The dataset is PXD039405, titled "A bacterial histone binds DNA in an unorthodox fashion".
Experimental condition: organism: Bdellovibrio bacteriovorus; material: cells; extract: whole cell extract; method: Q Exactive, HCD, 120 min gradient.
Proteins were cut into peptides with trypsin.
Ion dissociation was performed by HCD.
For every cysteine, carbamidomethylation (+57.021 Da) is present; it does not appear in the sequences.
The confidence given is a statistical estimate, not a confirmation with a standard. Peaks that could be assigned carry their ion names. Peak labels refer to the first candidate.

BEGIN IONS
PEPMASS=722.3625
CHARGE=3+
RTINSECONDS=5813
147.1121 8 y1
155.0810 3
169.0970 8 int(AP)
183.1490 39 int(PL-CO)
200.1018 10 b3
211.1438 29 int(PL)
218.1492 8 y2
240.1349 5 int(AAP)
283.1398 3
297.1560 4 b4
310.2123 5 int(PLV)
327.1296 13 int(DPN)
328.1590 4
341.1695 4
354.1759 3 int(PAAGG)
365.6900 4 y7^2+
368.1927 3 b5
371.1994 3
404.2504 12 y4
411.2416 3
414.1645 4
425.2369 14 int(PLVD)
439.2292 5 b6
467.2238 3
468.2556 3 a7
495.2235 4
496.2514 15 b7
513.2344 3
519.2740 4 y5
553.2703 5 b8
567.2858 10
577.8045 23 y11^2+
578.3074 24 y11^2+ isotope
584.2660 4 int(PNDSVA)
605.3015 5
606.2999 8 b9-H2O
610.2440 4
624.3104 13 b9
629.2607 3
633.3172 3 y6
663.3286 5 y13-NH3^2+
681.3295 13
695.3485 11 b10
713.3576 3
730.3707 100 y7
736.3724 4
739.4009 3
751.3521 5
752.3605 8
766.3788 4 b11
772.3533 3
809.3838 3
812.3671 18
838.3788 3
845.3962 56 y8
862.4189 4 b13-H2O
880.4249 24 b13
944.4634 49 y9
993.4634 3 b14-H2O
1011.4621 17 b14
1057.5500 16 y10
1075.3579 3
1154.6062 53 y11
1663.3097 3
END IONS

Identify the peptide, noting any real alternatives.
GAAPAAGGAAAGGMPLVDPNDSVAK (confidence 99%)